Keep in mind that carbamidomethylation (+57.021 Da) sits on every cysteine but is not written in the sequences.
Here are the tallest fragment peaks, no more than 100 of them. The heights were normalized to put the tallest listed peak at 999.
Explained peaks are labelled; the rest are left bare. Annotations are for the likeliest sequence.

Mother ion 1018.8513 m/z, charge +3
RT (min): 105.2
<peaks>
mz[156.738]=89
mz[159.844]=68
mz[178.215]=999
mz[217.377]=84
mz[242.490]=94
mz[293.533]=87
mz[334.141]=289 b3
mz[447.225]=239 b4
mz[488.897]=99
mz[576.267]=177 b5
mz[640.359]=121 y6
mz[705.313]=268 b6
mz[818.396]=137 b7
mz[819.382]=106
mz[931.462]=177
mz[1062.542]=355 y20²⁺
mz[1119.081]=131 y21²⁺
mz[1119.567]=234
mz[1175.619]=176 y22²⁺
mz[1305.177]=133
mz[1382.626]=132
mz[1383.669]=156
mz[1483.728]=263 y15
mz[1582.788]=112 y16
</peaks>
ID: (ac)-SGFLEELLGEK(gg)LVTGGGEEVDVHSLGAR 90%
Calculated monoisotopic mass: 3053.5306 Da; Mass error: +0.5 ppm; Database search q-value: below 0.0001; Protein: Nucleoredoxin (NXN, Q6DKJ4); Position in protein: 2-29; Organism: Homo sapiens

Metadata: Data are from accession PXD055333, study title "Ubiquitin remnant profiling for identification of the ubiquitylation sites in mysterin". Sampled organism(s): Homo sapiens. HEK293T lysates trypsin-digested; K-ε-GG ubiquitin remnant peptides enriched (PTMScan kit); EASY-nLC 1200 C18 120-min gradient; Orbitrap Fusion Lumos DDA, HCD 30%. Sample conditions: strain: HEK293T; material: cells; extract: K-ε-GG ubiquitin remnant peptide enrichment. For digestion, trypsin was used. Which instrument and fragmentation? Orbitrap Fusion Lumos and HCD.